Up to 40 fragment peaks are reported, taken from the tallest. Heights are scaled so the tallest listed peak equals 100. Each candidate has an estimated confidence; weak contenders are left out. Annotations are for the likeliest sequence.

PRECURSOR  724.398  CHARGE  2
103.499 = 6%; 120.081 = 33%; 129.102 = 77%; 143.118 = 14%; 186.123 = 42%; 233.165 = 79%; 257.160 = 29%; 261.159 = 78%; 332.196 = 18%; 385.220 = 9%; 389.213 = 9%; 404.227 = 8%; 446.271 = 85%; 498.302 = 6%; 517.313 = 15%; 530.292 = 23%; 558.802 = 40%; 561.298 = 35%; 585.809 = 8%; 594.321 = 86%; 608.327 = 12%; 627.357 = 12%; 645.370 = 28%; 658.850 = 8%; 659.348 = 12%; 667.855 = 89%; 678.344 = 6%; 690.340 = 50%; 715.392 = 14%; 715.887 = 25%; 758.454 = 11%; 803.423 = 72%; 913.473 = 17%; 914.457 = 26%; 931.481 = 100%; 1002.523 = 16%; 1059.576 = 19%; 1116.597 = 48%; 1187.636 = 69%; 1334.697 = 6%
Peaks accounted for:
y4: 446.271
y5: 561.298
y6: 690.340
y7: 803.423
y8: 931.481
y9: 1059.576
y9^2: 530.292
y10: 1116.597
y10^2: 558.802
y11: 1187.636
y11^2: 594.321
y12: 1334.697
y12^2: 667.855
b2: 261.159
b3: 332.196
b4: 389.213
b5: 517.313
b6: 645.370
b7: 758.454
b9: 1002.523
b11^2: 608.327
b12^2: 658.850
y8-H2O: 913.473
y8-NH3: 914.457
y11-NH3^2: 585.809
y12-NH3^2: 659.348
b6-H2O: 627.357
a2: 233.165
parent-H2O^2: 715.392
parent-NH3^2: 715.887
internal GK: 186.123
internal KQ: 257.160
internal AGKQ: 385.220
internal FAGK: 404.227
immonium F: 120.081
ID: IFAGKQLEDGRTL (99%)
Mods: none | Bonds covered: 11 of 12 | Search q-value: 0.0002 | Observed mass: 1446.781 Da | Order not shown by the fragments: G10-R11

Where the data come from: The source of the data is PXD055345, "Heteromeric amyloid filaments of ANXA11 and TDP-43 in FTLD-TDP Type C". The sample comes from Homo sapiens. Experimental condition: material: prefrontal cortex, sarkosyl-insoluble filament extract; clinical group: FTLD-TDP type C; extract: sarkosyl-insoluble, chymotrypsin digest; fraction: 4. Proteins were cut into peptides with chymotrypsin. Fragmentation by HCD; spectra measured on Q Exactive Plus.